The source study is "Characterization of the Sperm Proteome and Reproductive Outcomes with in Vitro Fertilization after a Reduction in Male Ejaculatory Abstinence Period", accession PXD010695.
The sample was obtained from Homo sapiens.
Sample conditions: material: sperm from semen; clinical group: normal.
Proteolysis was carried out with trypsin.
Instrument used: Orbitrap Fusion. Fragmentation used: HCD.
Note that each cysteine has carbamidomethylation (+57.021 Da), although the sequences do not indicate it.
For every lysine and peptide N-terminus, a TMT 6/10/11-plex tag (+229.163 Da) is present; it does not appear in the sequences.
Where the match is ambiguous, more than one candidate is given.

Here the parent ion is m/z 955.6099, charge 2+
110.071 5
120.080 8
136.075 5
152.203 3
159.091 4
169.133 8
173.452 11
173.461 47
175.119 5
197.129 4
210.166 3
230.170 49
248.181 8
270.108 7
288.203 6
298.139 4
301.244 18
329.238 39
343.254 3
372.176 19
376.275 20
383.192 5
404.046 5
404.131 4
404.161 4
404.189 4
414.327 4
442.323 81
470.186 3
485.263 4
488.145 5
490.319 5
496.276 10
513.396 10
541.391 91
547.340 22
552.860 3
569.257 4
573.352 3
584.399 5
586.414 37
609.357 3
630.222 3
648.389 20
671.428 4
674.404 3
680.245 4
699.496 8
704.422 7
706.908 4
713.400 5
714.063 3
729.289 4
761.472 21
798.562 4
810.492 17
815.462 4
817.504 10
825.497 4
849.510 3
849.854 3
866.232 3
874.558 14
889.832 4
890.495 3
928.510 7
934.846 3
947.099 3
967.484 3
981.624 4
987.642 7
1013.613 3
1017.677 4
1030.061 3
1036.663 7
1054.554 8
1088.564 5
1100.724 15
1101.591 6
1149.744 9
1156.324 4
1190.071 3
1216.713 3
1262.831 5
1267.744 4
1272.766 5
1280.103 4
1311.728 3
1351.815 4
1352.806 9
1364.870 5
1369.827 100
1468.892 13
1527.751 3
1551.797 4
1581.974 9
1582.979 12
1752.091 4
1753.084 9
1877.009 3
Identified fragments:
y1 376.275
y2 490.319
y3 547.340
y4 648.389
y5 761.472
y6 874.558
y7 987.642
y8 1100.724
y10 1272.766
y11 1369.827
y12 1468.892
y13 1581.974
b1 329.238
b2 442.323
b3 541.391
b6 810.492
b8 1036.663
b9 1149.744
b10 1262.831
y11-H2O 1351.815
y11-NH3 1352.806
a1 301.244
a2 414.327
a3 513.396
precursor-NH3²⁺ 947.099
int(VP-CO) 169.133
int(VP) 197.129
int(PGD) 270.108
int(PGDL) 383.192
int(PGDLL) 496.276
int(PGDLLI) 609.357
tag ion 230.170
y13 isotope 1582.979
Best match: VLVPGDLLILTGNK
Certainty: 0.99
Chemical formula: C83[13C]8H158N18[15N]2O23; Calculated mass: 1909.2018 Da; Precursor mass error: +1.8 ppm; Bonds covered: 12 of 13; Neutral mass: 1909.205 Da; Order not shown by the fragments: G5-D6